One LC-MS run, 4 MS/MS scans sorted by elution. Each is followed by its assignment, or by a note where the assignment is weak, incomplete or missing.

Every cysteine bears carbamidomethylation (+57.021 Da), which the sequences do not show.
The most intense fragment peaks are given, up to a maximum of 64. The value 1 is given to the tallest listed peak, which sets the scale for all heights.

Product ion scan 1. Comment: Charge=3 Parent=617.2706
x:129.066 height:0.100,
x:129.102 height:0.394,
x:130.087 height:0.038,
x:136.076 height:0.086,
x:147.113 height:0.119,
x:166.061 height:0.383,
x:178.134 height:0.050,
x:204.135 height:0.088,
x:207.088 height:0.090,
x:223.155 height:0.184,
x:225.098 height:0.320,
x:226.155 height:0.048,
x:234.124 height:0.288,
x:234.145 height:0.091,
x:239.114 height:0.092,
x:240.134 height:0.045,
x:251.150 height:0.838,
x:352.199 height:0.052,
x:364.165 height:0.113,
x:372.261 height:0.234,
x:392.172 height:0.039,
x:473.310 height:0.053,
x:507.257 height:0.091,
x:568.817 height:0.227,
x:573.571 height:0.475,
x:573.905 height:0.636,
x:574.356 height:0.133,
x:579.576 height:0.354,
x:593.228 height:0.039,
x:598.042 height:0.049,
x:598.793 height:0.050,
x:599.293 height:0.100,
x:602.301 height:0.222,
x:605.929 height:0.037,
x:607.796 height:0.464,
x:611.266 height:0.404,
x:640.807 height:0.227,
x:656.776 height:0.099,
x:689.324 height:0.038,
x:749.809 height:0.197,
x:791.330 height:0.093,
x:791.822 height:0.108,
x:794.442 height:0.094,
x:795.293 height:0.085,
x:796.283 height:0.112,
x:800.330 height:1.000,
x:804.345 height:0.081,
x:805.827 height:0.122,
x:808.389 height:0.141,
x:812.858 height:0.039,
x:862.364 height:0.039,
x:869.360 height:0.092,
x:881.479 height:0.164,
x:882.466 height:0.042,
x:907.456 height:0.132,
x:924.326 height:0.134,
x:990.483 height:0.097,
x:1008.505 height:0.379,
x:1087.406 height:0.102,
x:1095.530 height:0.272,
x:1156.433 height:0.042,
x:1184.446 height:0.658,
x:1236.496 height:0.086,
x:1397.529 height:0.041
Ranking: none found

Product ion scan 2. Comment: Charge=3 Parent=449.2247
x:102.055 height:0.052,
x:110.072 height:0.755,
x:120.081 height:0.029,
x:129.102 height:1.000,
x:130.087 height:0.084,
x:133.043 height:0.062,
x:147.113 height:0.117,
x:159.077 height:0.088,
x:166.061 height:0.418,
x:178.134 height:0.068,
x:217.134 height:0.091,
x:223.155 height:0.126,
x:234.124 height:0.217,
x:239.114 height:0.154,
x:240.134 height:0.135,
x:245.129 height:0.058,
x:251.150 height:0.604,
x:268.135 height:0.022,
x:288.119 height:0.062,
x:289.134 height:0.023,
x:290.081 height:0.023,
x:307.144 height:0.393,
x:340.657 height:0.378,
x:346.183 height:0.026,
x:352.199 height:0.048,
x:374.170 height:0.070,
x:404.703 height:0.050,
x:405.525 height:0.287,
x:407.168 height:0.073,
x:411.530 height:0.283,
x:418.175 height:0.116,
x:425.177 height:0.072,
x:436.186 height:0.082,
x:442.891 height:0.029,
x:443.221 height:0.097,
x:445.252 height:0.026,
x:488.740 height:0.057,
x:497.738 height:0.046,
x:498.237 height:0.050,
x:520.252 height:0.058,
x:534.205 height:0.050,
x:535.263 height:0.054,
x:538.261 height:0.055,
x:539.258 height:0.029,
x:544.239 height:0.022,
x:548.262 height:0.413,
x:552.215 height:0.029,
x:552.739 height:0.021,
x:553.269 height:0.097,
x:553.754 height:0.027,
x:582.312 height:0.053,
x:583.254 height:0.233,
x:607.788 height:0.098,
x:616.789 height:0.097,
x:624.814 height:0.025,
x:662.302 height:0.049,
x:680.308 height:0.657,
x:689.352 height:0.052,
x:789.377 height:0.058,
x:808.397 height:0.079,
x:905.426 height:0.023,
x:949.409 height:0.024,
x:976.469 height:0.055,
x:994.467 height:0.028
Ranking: {"IHTGEKPFECK": 0.70, "IHTGEKPFQ(deam)CK": 0.20}
The fragments do not clearly separate these candidates.
Matched peaks, assuming the first: 102.06 = immonium E, 110.07 = immonium H, 120.08 = immonium F, 129.10 = y1-H2O, 130.09 = y1-NH3, 133.04 = immonium C(cam), 147.11 = y1, 159.08 = internal-TG, 217.13 = internal-PF-CO, 223.16 = a2, 239.11 = internal-HT, 245.13 = internal-PF, 251.15 = b2, 288.12 = internal-TGE, 289.13 = y2-H2O, 290.08 = internal-EC, 307.14 = y2, 340.66 = y5 2+, 352.20 = b3, 374.17 = internal-PFE, 404.70 = y6 2+, 411.53 = y10 3+, 418.18 = y3-H2O, 425.18 = internal-HTGE, 436.19 = y3, 443.22 = precursor-H2O 3+, 497.74 = y8 2+, 498.24 = y8 2+ iso1, 520.25 = b5-H2O, 534.21 = internal-PFEC, 538.26 = b5, 539.26 = y9-H2O 2+, 548.26 = y9 2+, 583.25 = y4, 607.79 = y10-H2O 2+, 616.79 = y10 2+, 662.30 = y5-H2O, 680.31 = y5, 808.40 = y6, 994.47 = y8

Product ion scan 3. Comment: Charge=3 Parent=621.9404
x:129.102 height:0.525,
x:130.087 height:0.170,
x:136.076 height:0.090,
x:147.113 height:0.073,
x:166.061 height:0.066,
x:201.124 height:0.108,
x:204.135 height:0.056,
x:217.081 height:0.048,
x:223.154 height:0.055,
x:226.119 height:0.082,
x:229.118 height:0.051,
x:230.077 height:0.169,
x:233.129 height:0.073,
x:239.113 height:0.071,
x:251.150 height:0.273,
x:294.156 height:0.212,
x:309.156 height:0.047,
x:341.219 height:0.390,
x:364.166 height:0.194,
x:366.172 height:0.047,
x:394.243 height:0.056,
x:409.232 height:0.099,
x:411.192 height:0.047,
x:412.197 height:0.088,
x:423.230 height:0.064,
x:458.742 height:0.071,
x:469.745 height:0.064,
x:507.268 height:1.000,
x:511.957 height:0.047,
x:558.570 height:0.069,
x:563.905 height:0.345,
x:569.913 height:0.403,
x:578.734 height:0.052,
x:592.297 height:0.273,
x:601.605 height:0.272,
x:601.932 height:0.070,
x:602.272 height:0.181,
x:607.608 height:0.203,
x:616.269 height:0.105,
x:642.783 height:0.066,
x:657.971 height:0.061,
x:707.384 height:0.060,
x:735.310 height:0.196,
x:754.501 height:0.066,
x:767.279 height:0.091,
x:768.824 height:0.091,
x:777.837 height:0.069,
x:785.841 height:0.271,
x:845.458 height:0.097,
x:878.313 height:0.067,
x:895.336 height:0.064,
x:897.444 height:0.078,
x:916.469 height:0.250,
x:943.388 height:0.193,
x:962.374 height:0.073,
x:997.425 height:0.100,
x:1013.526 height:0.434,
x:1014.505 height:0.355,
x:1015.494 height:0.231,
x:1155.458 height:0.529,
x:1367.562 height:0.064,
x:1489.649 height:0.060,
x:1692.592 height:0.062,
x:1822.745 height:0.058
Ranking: {"(carb)-IHTGEKPYQCNECGK": 0.85, "(carb)-LHTGEKPYQCNECGK": 0.15}
These differ only by I and L, which have the same mass.
PTMs: carbamylation on the N-terminus; Precursor mass error: -2.5 ppm
Matched peaks, assuming the first: 129.10 = a1, 130.09 = y1-NH3, 136.08 = immonium Y, 147.11 = y1, 204.14 = y2, 294.16 = b2, 364.17 = y3, 569.91 = y14 3+, 616.27 = precursor-NH3 3+, 735.31 = y12 2+, 767.28 = y6, 785.84 = y13 2+, 878.31 = y7-NH3, 895.34 = y7, 1155.46 = y9

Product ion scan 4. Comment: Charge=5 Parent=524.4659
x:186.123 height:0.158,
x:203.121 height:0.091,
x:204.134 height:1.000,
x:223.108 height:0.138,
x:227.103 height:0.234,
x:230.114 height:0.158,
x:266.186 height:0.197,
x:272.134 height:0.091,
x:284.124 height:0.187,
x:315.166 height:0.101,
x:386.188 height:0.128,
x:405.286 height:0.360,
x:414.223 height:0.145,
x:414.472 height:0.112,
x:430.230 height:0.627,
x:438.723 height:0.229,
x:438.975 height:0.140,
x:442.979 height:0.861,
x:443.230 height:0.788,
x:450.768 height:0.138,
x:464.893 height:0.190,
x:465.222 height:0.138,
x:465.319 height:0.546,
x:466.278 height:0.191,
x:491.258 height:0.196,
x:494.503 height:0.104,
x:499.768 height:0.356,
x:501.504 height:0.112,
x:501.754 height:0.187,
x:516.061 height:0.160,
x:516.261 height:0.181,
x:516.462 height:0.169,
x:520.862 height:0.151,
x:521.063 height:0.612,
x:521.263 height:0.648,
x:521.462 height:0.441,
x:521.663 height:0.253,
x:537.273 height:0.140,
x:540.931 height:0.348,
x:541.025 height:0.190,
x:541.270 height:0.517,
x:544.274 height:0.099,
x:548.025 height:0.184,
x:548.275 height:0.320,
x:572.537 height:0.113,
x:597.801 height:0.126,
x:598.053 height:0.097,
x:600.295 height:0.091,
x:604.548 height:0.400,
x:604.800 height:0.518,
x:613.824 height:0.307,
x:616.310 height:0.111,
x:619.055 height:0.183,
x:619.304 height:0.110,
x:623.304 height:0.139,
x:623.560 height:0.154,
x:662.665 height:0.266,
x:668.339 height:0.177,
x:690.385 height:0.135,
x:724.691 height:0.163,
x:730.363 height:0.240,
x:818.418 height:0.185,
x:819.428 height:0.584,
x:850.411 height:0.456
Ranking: {"RPGRRPYDLDRRDDAYWPEGK": 0.90}
PTMs: none; Precursor mass error: +1.3 ppm; Protein: Scaffold attachment factor B2 (SAFB2, Q14151); Location: 726-746
Matched peaks: 186.12 = y2-H2O, 204.13 = y2, 284.12 = internal-PEG, 315.17 = y3-H2O, 430.23 = y4, 464.89 = y11 3+, 491.26 = b8-NH3 2+, 499.77 = b8 2+, 520.86 = precursor-H2O 5+, 521.06 = precursor-NH3 5+, 521.26 = precursor-NH3 5+ iso1, 521.46 = precursor-NH3 5+ iso2, 521.66 = precursor-NH3 5+ iso3, 540.93 = y13 3+, 541.27 = y13 3+ iso1, 613.82 = b10 2+, 616.31 = y5, 668.34 = b16 3+, 730.36 = b17 3+, 850.41 = y7

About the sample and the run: Species: Homo sapiens. Recorded for this sample: strain: U2OS; treatment: untreated; time: 0 h; extract: His10-SUMO-2 conjugate purification (denaturing). Protease for the digest: trypsin. The method of fragmentation was HCD.